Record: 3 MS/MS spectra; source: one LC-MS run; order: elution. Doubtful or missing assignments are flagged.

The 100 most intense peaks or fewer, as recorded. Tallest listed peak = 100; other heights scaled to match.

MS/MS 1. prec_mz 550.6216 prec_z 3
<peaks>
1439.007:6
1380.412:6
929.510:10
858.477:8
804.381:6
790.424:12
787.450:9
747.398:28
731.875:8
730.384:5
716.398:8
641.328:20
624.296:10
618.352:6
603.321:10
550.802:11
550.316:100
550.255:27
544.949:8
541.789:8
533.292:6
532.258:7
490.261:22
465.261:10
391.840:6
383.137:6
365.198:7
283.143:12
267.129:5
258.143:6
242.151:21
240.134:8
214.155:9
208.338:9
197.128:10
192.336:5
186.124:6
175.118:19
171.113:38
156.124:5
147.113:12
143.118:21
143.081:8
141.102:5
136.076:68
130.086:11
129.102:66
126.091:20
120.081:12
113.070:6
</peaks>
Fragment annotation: 147.113 -> y1, 490.261 -> y5, 618.352 -> y6, 747.398 -> y7, 171.113 -> b1, 641.328 -> b5, 804.381 -> b6, 129.102 -> y1-H2O, 130.086 -> y1-NH3, 186.124 -> y2-H2O, 365.198 -> y7-H2O++, 624.296 -> b5-NH3, 143.118 -> a1, 544.949 -> precursor-NH3+++, 214.155 -> internal QI-CO, 240.134 -> internal EK-H2O, 242.151 -> internal QI, 258.143 -> internal EK, 136.076 -> imm(Y)
Proposed peptides:
1) (ac)-KQINDYVEKGTQGK (40%)
2) other (60%)

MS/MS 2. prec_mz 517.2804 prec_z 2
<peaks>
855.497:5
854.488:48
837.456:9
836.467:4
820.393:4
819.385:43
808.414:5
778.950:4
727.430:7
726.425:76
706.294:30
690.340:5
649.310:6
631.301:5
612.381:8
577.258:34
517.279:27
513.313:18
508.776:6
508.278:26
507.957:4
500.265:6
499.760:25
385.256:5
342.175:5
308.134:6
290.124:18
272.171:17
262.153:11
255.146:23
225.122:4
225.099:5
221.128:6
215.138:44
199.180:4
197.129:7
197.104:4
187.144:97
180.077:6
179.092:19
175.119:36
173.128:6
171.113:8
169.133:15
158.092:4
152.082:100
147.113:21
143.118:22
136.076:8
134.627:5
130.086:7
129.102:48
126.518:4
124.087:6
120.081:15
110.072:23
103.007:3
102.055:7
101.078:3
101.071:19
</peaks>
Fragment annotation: 175.119 -> y1, 272.171 -> y2, 385.256 -> y3, 513.313 -> y4, 612.381 -> y5, 726.425 -> y6, 854.488 -> y7, 180.077 -> b1, 308.134 -> b2, 649.310 -> b5, 158.092 -> y1-NH3, 255.146 -> y2-NH3, 837.456 -> y7-NH3, 290.124 -> b2-H2O, 631.301 -> b5-H2O, 152.082 -> a1, 508.278 -> precursor-H2O++, 517.279 -> precursor++, 342.175 -> internal QNV, 101.071 -> imm(Q), 110.072 -> imm(H), 508.776 -> precursor-H2O++ M+1, 727.430 -> y6 M+1, 855.497 -> y7 M+1
Proposed peptides:
1) (ac)-HQNVQLPR (90%)
Modifications: acetylation on the N-terminus
Error: -0.2 ppm
Intensity explained: 48%
Residues whose order the peaks leave open: none

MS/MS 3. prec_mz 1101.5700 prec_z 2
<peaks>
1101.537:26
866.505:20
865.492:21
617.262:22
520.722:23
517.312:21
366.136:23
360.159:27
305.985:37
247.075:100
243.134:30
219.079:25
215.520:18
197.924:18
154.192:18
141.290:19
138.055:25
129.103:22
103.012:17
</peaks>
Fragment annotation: 517.312 -> y4, 865.492 -> y7, 247.075 -> b2, 360.159 -> b3, 617.262 -> b6, 129.103 -> y1-H2O, 219.079 -> a2, 243.134 -> internal LE
Proposed peptides:
1) DMLEAGILDTYLGKYWAIK as its M+2 isotope (90%)
Modifications: none
Intensity explained: 52%
Residues whose order the peaks leave open: D1-M2, E4-G6, I7-L12, G13-Y15, W16-K19

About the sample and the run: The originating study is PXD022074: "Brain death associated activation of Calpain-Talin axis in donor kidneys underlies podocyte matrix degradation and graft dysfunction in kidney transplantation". The biological material was derived from Homo sapiens. Sample conditions: run type: fraction series; material: kidney cortex biopsy, pooled; fraction: gel slice 12. Protease used: trypsin. Measured on Q Exactive HF.